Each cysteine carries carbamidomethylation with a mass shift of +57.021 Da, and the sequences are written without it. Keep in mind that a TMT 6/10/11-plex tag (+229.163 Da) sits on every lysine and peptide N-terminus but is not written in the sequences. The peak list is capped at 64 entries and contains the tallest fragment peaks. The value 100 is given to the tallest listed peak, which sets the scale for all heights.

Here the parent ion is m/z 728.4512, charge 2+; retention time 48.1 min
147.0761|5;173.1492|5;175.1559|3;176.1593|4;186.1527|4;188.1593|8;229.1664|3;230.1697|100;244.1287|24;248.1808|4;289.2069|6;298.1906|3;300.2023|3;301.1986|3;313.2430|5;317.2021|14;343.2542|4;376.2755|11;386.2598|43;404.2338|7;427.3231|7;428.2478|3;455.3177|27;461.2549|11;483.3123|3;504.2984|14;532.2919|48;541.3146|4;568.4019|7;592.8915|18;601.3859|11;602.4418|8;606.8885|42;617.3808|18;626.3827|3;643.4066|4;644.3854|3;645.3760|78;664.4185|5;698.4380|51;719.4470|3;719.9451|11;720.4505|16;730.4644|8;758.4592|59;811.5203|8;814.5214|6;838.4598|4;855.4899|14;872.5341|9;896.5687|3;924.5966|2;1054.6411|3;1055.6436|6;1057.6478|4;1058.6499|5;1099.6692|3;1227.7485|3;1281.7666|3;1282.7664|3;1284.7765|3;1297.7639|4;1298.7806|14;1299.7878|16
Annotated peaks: y1 147.0761; y2 244.1287; y3 601.3859; y4 698.4380; y5 811.5203; b1 317.2021; b2 404.2338; b3 461.2549; b4 532.2919; b5 645.3760; b6 758.4592; b8 2+ 606.8885; a1 289.2069; a4 504.2984; a5 617.3808; a6 730.4644; p-H2O 2+ 719.4470; internal PK-CO 427.3231; internal PK 455.3177; internal LPK 568.4019; cleaved tag 230.1697
Top candidate: SSGALLPKPQ
Confidence in the match: 99%
Also possible: nothing close
Mods: only the fixed ones; Molecular formula: C60[13C]8H116N14[15N]2O18; Calculated mass: 1454.8863 Da; Error: +1.1 ppm; Backbone bonds with an ion: 9 of 9; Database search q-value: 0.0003; Protein match: Cytochrome c oxidase subunit 6C (Cox6c, Q9CPQ1); Order taken from the database: none

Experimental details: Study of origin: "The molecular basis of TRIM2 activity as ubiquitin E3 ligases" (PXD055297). The study covers Homo sapiens and Mus musculus. Experimental condition: method: TMT isobaric labelling, high pH reversed-phase fractionation, nanoLC-MS/MS DDA; fraction: fraction 3. Enzyme: trypsin. Fragmented using HCD.